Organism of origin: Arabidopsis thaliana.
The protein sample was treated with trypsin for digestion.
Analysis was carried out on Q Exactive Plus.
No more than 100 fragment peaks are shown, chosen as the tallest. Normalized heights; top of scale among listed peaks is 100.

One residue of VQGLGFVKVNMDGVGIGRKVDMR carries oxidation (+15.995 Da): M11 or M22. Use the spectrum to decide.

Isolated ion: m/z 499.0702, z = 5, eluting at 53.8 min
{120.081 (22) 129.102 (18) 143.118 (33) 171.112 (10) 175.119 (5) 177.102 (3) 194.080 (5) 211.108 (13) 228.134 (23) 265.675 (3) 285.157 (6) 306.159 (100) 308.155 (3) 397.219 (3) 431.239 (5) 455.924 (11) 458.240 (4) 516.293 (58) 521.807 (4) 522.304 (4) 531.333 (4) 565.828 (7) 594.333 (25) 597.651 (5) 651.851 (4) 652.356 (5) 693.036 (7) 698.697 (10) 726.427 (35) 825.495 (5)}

The evidence from y2 at 306.159, y9 2+ at 516.293 and y11 2+ at 594.333 fits M11 and not M22. Site: M11. Peptide: VQGLGFVKVNM[+15.9949]DGVGIGRKVDMR.

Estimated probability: 0.99
Peak labels:
120.081,Imm-F
143.118,int GL-CO
171.112,int GL
175.119,y1
211.108,b2-NH3
228.134,b2
285.157,b3
306.159,y2
431.239,y7 2+
516.293,y9 2+
521.807,b10 2+
565.828,y10 2+
594.333,y11 2+
597.651,y16 3+
651.851,y12 2+
652.356,y12 2+ 13C
698.697,y19 3+